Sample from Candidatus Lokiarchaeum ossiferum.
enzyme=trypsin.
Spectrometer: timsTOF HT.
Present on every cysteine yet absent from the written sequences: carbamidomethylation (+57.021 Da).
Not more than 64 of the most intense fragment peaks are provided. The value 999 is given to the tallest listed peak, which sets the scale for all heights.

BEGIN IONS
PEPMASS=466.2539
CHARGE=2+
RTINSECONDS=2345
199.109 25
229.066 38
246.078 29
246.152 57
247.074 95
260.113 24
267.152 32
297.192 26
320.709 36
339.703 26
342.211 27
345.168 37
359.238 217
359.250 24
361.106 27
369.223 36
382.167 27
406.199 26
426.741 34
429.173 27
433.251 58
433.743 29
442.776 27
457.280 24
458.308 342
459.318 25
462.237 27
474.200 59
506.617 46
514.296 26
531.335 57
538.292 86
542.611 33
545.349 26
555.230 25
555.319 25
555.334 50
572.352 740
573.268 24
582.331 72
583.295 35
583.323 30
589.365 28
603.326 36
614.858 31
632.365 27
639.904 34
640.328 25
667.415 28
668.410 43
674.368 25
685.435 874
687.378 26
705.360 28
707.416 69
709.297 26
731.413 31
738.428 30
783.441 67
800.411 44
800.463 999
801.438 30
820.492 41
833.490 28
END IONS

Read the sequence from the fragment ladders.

Precursor record: m/z 466.2539 | charge 2+ | neutral mass 930.493 Da.

y ions, from the C-terminus, starting at water plus a proton (19.018):
y2 246.152: +227.134 = a gap, perhaps A + R, or L/I + N, or Q + V
y3 359.238: +113.086 = L/I
y4 458.308: +99.070 = V
y5 572.352: +114.044 = N
y6 685.435: +113.083 = L/I
y7 800.463: +115.028 = D
From the end of the y ladder to the whole peptide (MH+): 131.04 = M

From the N-terminus, the b series, with one proton (1.007) as its origin:
b2 247.074: +246.067 = a gap, perhaps D + M
b4 474.200: +227.126 = a gap, perhaps A + R, or L/I + N, or Q + V
b5 573.268: +99.068 = V
Last b -> MH+ - H2O (whole peptide): 340.22 = an open gap

That gives MDLNVL[227.134 Da]; these steps do not settle the rest. Each L may be isoleucine.

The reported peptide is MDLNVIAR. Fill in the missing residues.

227.134 = AR (calculated 227.138)
Whole peptide: calculated 930.496 Da, measured 930.493.

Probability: 99%
Fragment assignments:
- 246.152: y2+
- 359.238: y3+
- 458.308: y4+
- 572.352: y5+
- 685.435: y6+
- 800.463: y7+
- 247.074: b2+
- 474.200: b4+
- 573.268: b5+
- 342.211: y3-NH3+
- 555.319: y5-NH3+
- 668.410: y6-NH3+
- 783.441: y7-NH3+
- 229.066: b2-H2O+